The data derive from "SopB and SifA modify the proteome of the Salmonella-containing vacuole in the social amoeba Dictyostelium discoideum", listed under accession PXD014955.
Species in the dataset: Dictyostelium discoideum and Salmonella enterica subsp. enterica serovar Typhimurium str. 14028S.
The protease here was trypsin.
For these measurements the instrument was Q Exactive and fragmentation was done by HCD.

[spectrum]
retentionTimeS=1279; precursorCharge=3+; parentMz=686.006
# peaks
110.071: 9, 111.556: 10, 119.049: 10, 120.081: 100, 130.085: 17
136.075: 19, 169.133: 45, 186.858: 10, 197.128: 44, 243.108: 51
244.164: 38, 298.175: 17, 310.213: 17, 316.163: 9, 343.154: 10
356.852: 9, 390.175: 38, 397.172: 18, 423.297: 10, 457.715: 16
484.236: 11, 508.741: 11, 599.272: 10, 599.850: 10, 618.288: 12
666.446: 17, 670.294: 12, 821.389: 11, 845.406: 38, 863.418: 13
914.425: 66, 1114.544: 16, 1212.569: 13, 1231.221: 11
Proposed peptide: (cam)-ANFLDNIPVTPFADYSSK 0.75
Observed mass: 2054.996 Da
Annotated peaks: 484.236 -> y4, 599.272 -> y5, 670.294 -> y6, 914.425 -> y8, 457.715 -> y8++, 1114.544 -> y10, 243.108 -> b2, 390.175 -> b3, 618.288 -> b5, 845.406 -> b7, 130.085 -> y1-NH3, 169.133 -> internal PV-CO, 197.128 -> internal PV, 298.175 -> internal PVT, 310.213 -> internal IPV, 316.163 -> internal PFA, 120.081 -> immonium F, 136.075 -> immonium Y